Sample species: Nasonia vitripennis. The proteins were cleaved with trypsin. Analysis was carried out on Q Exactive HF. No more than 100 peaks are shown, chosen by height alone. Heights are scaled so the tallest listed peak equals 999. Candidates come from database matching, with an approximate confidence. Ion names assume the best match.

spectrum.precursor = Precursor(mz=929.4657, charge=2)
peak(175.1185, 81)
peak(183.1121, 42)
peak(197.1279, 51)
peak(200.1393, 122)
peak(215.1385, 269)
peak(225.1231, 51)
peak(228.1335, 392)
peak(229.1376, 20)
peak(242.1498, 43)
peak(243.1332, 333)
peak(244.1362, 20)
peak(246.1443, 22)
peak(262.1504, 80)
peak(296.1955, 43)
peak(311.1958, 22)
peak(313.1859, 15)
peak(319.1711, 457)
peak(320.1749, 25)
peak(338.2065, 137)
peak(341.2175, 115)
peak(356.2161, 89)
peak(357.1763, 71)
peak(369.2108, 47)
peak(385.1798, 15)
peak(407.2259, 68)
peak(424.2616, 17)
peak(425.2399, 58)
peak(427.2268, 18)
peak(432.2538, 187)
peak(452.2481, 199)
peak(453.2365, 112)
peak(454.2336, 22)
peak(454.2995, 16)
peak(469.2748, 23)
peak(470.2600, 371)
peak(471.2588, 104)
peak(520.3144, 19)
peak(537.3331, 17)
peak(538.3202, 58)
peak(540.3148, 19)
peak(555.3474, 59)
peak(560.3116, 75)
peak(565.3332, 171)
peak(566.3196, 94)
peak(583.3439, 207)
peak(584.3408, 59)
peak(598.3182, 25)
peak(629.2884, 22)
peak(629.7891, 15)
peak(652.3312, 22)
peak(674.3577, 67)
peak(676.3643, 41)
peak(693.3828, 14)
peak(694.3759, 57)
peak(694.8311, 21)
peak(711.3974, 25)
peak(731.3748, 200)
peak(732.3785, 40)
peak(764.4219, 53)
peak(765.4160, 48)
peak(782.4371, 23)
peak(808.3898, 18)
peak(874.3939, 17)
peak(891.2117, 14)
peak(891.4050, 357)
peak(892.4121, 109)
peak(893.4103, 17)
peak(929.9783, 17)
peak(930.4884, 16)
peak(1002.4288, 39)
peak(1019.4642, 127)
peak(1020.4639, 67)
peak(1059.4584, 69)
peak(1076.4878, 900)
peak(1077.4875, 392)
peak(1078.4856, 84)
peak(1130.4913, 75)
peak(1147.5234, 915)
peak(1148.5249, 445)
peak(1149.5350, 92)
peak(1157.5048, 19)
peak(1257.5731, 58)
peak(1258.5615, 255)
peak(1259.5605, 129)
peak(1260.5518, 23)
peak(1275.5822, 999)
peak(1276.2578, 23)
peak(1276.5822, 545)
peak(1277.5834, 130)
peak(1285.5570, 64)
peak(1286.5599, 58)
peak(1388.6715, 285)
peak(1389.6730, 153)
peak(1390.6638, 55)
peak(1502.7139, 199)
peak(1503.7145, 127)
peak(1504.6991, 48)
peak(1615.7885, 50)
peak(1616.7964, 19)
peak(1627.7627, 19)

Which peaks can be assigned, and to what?
175.1185 is y1 +R, 262.1504 is y2 +S, 319.1711 is y3 +G, 432.2538 is y4 +I, 560.3116 is y5 +Q, 674.3577 is y6 +N, 731.3748 is y7 +G, 891.4050 is y8 +C[Carbamidomethyl], 1019.4642 is y9 +Q, 1076.4878 is y10 +G, 1147.5234 is y11 +A, 1275.5822 is y12 +Q, 1388.6715 is y13 +I, 694.8311 is y13^2, 1502.7139 is y14 +N, 1615.7885 is y15 +L, 808.3898 is y15^2, 243.1332 is b2 +EI, 356.2161 is b3 +L, 470.2600 is b4 +N, 583.3439 is b5 +I, 711.3974 is b6 +Q, 782.4371 is b7 +A, 1002.4288 is y9-NH3, 1059.4584 is y10-NH3, 1130.4913 is y11-NH3, 1257.5731 is y12-H2O, 1258.5615 is y12-NH3, 629.2884 is y12-H2O^2, 225.1231 is b2-H2O, 338.2065 is b3-H2O, 452.2481 is b4-H2O, 453.2365 is b4-NH3, 565.3332 is b5-H2O, 566.3196 is b5-NH3, 693.3828 is b6-H2O, 694.3759 is b6-NH3, 764.4219 is b7-H2O, 765.4160 is b7-NH3, 215.1385 is a2, 555.3474 is a5, 200.1393 is internal LN-CO, 228.1335 is internal LN, 242.1498 is internal IQ, 313.1859 is internal IQA, 341.2175 is internal ILN, 385.1798 is internal QAGQ, 427.2268 is internal NIQA, 454.2995 is internal ILNI, 469.2748 is internal LNIQ, 229.1376 is internal LN 13C, 244.1362 is b2 13C, 320.1749 is y3 13C, 471.2588 is b4 13C, 629.7891 is y12-H2O^2 13C, 732.3785 is y7 13C, 892.4121 is y8 13C, 893.4103 is y8 13C2, 1020.4639 is y9 13C, 1077.4875 is y10 13C, 1078.4856 is y10 13C2, 1148.5249 is y11 13C, 1149.5350 is y11 13C2, 1259.5605 is y12-NH3 13C, 1276.5822 is y12 13C, 1277.5834 is y12 13C2, 1389.6730 is y13 13C, 1503.7145 is y14 13C, 1616.7964 is y15 13C

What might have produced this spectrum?
EILNIQAGQC[Carbamidomethyl]GNQIGSR, probability 99%

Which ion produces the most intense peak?
You are looking at y12 at m/z 1275.5822, which corresponds to the last 12 residues (QAGQCGNQIGSR), charge 1+.

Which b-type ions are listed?
b2, b3, b4, b5, b6 and b7.

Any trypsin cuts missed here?
No site was missed.

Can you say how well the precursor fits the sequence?
A theoretical m/z of 929.4654 puts the error at +0.3 ppm.